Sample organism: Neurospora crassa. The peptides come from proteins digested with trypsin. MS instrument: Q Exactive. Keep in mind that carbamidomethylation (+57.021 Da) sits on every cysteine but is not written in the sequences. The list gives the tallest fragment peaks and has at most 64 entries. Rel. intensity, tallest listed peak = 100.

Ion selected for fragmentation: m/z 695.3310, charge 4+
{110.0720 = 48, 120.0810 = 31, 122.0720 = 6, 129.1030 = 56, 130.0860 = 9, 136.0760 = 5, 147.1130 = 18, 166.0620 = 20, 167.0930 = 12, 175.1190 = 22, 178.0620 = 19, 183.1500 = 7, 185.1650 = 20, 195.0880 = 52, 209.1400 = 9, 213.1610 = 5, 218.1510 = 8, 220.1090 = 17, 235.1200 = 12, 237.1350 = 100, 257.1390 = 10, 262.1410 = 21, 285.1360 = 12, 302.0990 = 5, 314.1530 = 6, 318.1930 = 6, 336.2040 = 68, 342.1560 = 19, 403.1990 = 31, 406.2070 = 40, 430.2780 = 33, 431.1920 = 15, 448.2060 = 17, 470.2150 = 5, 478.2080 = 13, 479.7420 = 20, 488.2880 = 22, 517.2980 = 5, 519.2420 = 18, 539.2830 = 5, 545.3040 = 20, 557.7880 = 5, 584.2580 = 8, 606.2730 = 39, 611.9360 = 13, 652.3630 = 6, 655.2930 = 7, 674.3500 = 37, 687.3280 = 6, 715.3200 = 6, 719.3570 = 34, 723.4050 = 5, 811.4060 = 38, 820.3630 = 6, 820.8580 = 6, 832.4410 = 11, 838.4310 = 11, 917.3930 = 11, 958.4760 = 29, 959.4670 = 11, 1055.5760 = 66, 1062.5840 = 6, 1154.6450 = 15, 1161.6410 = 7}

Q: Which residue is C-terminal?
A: That is lysine (K).

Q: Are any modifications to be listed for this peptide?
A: No modification to report.

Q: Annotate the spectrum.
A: y1 +K 147.1130, y2 +D 262.1410, y4 +GE 448.2060, y5 +A 519.2420, y6 +S 606.2730, y7 +L 719.3570, y8 +I 832.4410, b2 +GH 195.0880, b3 +F 342.1560, b4 +Q 470.2150, b5 +N 584.2580, b6 +A 655.2930, b16^2 917.3930, b16^3 611.9360, b18^3 +LI 687.3280, y1-18 129.1030, y1-17 130.0860, a2 167.0930, internal GED 302.0990, internal PHQD 478.2080, immonium H 110.0720, immonium F 120.0810

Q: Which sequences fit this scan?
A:
1. GHFQNASGCLFHPHQDLILSAGEDK	99%